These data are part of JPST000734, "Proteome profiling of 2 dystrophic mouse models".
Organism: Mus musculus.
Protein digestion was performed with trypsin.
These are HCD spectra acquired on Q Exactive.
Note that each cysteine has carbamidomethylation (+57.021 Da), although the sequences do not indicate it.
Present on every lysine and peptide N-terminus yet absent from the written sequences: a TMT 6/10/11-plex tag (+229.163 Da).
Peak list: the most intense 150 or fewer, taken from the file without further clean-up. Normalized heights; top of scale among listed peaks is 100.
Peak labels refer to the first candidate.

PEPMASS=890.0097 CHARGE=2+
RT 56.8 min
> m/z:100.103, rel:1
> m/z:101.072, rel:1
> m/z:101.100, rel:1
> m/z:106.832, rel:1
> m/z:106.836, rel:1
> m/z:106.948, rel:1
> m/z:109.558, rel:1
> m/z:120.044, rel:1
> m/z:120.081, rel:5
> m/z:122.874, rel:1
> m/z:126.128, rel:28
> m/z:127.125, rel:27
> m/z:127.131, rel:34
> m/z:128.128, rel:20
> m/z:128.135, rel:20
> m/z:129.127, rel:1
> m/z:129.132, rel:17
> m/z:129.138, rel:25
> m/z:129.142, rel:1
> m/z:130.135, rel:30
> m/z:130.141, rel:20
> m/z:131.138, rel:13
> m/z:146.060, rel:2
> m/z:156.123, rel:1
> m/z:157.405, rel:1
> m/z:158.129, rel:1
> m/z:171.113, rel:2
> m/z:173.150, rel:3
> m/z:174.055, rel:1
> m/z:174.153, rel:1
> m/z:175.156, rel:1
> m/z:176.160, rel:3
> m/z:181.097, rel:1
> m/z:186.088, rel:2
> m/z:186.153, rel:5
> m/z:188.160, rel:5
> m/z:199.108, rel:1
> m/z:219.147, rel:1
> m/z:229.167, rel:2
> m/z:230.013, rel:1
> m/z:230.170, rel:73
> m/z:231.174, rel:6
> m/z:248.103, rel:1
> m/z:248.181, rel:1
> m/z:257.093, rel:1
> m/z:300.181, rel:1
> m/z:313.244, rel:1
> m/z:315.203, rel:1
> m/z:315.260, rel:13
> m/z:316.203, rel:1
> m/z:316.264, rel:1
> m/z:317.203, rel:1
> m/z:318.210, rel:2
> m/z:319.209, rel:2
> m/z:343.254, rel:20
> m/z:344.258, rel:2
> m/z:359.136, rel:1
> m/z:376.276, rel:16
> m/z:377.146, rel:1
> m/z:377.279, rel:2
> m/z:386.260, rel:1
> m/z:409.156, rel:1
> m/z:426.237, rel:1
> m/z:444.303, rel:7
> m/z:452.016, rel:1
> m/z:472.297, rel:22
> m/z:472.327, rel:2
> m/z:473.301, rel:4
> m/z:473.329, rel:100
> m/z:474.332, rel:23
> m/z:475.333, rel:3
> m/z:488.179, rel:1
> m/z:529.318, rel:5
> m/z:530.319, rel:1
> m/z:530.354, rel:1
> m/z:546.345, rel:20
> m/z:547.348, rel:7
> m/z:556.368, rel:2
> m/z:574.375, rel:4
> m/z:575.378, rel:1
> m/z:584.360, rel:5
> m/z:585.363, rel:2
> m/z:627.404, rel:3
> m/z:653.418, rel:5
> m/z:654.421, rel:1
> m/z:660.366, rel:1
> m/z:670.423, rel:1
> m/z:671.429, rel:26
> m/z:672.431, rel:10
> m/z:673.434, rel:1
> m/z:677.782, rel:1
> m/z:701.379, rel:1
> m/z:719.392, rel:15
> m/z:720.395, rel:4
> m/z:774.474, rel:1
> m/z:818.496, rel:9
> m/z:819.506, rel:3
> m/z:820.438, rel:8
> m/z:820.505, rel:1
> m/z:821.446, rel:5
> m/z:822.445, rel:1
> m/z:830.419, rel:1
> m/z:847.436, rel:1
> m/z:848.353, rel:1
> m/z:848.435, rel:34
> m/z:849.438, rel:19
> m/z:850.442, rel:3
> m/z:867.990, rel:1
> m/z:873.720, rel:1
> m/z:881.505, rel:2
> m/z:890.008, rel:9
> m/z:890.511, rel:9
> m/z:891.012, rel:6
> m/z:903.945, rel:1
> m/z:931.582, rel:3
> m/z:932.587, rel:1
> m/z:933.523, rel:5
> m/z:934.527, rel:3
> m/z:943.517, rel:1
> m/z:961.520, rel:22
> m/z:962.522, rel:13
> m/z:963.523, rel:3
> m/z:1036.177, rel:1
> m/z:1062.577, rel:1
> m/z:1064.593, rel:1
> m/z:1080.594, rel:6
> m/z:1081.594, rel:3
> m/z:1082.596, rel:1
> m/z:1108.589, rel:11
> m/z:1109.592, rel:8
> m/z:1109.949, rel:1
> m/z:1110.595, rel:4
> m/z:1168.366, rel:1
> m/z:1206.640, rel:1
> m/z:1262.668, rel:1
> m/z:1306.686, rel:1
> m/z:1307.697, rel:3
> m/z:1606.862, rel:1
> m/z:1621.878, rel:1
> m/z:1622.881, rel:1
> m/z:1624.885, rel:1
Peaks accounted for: 473.33: y2, 230.17: intact tag, 127.13: reporter ion, 848.44: b5, 130.14: reporter ion, 126.13: reporter ion, 127.13: reporter ion, 671.43: y4, 129.14: reporter ion, 474.33: y2 iso1, 472.30: b2, 961.52: b6, 343.25: b1, 130.14: reporter ion, 128.13: reporter ion, 128.14: reporter ion, 849.44: b5 iso1, 129.13: reporter ion, 376.28: y1, 719.39: b4, 131.14: reporter ion, 315.26: a1, 962.52: b6 iso1, 1108.59: b7, 672.43: y4 iso1, 890.01: p 2+, 818.50: y5, 890.51: p 2+ iso1, 1109.59: b7 iso1, 820.44: a5, 444.30: a2, 231.17: intact tag iso1, 891.01: p 2+ iso2, 1080.59: a7, 933.52: a6, 120.08: imm. F, 653.42: y4-H2O, 529.32: b3, 821.45: a5 iso1, 473.30: b2 iso1, 720.40: b4 iso1, 574.38: y3, 1110.60: b7 iso2, 819.51: y5 iso1, 1081.59: a7 iso1, 850.44: b5 iso2, 475.33: y2 iso2, 963.52: b6 iso2, 934.53: a6 iso1, 931.58: y6, 344.26: b1 iso1, 377.28: y1 iso1, 556.37: y3-H2O, 171.11: PT-CO internal, 377.15: EGW(kyn) internal, 1306.69: b9, 199.11: PT internal, 673.43: y4 iso2, 932.59: y6 iso1, 1082.60: a7 iso2, 181.10: PT-H2O internal, 830.42: b5-H2O, 316.26: a1 iso1, 654.42: y4-H2O iso1, 530.32: b3 iso1, 822.45: a5 iso2, 248.10: GW(kyn) internal, 820.51: y5 iso2, 943.52: b6-H2O, 701.38: b4-H2O, 129.14: reporter ion, 575.38: y3 iso1, 359.14: EGW(kyn)-H2O internal, 129.13: reporter ion
Match: LEGW(kyn)ELFPTPK
How sure: 90%
Molecular formula: C79[13C]8H133N15[15N]2O22
Calculated monoisotopic mass: 1778.0020 Da
Mass error: +1.6 ppm
Cleavages seen: 10 of 10
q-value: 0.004